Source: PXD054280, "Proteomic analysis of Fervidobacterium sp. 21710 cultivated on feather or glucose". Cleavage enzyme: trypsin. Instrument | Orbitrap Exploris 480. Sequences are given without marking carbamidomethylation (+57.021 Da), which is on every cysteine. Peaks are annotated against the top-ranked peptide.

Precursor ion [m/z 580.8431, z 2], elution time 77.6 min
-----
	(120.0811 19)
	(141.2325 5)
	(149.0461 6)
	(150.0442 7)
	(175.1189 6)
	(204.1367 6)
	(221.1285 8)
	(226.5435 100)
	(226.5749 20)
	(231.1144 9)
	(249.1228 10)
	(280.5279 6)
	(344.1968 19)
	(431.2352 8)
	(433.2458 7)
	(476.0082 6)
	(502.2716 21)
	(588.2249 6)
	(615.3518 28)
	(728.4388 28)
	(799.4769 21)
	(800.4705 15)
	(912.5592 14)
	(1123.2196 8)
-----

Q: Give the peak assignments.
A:
120.0811	imm F
175.1189	y1
221.1285	a2
231.1144	b2-H2O
249.1228	b2
344.1968	b3-H2O
431.2352	y4
433.2458	b4
502.2716	y5
615.3518	y6
728.4388	y7
799.4769	y8
912.5592	y9

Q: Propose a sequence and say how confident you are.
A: FTLAILAAQGR (confidence 0.99)

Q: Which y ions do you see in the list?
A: y1, y4, y5, y6, y7, y8 and y9.

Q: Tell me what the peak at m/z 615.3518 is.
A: That peak, m/z 615.3518, is y6: the last 6 residues (LAAQGR), charge 1+.

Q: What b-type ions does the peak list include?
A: b2 and b4.